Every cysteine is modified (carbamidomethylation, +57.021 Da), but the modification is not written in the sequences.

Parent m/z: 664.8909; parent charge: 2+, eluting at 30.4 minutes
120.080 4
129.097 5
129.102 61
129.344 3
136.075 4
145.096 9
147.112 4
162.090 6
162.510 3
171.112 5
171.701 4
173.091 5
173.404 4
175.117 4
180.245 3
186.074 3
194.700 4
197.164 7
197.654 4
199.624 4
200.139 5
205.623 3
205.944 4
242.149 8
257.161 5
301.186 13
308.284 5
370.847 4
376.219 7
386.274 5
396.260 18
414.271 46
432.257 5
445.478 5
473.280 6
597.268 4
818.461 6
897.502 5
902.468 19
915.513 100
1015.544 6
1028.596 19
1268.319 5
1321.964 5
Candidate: TAKLPSELLTQK
How sure: 0.99
Chemical formula: C59H105N15O19; Precursor error: -2.9 ppm; Share of listed intensity explained: 68%; Bonds covered: 6 of 11; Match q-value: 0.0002; Species: Flavobacterium johnsoniae
Peaks accounted for:
y(1)	147.112
y(3)	376.219
y(7)	818.461
y(8)	915.513
y(9)	1028.596
b(2)	173.091
b(3)	301.186
b(4)	414.271
y(1)-H2O	129.102
y(2)-H2O	257.161
y(8)-H2O	897.502
b(4)-H2O	396.260
a(2)	145.096
a(4)	386.274
internal AK	200.139
Likely also present: VAAAIGVTGDAVQR (2+), giving b(2) 171.112, y(1) 175.117, b(3) 242.149, y(4) 473.280, y(9) 902.468, y(10) 1015.544

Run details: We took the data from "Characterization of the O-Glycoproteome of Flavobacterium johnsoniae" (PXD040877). Species of origin: Flavobacterium johnsoniae UW101. Experimental condition: strain: UW101; extract: SDS-PAGE gel bands, trypsin digest. Peptides were generated by digestion with trypsin. MS instrument: Orbitrap Fusion Lumos.